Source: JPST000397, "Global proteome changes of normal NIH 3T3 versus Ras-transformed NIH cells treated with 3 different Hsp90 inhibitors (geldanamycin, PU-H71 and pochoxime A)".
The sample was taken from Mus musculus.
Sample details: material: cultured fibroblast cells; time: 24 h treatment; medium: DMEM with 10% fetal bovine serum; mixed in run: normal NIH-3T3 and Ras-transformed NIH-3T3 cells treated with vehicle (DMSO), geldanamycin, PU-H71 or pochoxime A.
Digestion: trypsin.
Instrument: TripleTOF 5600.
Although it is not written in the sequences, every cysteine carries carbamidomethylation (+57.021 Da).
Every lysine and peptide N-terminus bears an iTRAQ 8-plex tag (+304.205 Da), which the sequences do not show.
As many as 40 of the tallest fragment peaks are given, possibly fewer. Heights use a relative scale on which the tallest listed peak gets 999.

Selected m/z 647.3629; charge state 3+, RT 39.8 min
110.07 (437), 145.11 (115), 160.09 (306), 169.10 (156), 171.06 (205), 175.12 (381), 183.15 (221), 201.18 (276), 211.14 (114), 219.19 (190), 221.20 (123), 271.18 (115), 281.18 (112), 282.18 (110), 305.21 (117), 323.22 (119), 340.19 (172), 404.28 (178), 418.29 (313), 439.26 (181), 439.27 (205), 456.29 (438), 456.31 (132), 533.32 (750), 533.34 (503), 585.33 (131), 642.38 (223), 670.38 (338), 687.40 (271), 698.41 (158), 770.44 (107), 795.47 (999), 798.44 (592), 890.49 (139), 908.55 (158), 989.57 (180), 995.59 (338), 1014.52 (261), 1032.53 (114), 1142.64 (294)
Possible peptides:
1. LDHQFSLPLEPALR: confident, 99%
Chemical formula: C82[13C]7H142N23[15N]O24; Theoretical neutral mass: 1939.0834 Da; Intensity explained: 65%; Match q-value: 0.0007; Protein match: Histone deacetylase 4 (Hdac4, Q6NZM9); Protein positions: 53-66; Species: Mus musculus
Ions assigned: y1 (175.12) | y4 (456.29) | y5 (585.33) | y6 (698.41) | y7 (795.47) | y8 (908.55) | y9 (995.59) | y10 (1142.64) | b1 (418.29) | b2 (533.32) | b3 (670.38) | b4 (798.44) | b6 (1032.53) | y2-17 (271.18) | y4-17 (439.26) | b6-18 (1014.52) | a3 (642.38) | a4 (770.44) | int PA (169.10) | int LP (211.14) | int PAL (282.18) | imm. H (110.07)